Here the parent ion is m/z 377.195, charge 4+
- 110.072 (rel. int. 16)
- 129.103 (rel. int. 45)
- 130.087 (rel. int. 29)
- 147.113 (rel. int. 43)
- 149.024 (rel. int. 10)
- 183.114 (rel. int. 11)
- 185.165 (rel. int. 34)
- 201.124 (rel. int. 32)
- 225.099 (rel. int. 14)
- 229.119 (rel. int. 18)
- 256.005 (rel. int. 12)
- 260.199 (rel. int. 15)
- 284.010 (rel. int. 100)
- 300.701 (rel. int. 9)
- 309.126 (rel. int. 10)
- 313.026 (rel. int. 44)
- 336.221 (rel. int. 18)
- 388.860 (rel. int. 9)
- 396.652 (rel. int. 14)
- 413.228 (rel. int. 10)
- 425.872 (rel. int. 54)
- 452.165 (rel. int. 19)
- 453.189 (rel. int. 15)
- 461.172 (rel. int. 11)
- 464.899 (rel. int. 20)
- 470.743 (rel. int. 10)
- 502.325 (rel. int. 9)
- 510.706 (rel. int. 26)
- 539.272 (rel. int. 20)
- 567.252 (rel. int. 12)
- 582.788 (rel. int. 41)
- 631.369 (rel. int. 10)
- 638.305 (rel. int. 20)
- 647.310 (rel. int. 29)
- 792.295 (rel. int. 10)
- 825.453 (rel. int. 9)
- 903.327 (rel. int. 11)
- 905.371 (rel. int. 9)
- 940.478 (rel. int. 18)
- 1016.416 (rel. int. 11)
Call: LVESHDGHEEIIK - secure, 99%
Chemical formula: C65H104N18O23
Share of listed intensity explained: 54%
Bond coverage: 11 of 12
Protein's organism: Homo sapiens
Precursor neutral mass: 1504.751 Da
Ions assigned:
Imm-H	110.072
y1-H2O+	129.103
y1-NH3+	130.087
y1+	147.113
a2+	185.165
int. VE-CO	201.124
int. SH	225.099
int. VE	229.119
y2+	260.199
y10+++	388.860
y7++	413.228
y12+++	464.899
y8++	470.743
y4+	502.325
y9++	539.272
b10++	567.252
y10++	582.788
y5+	631.369
y11-H2O++	638.305
y11++	647.310
y7+	825.453
y8+	940.478

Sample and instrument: The sample was sourced from Homo sapiens. The method of fragmentation was HCD.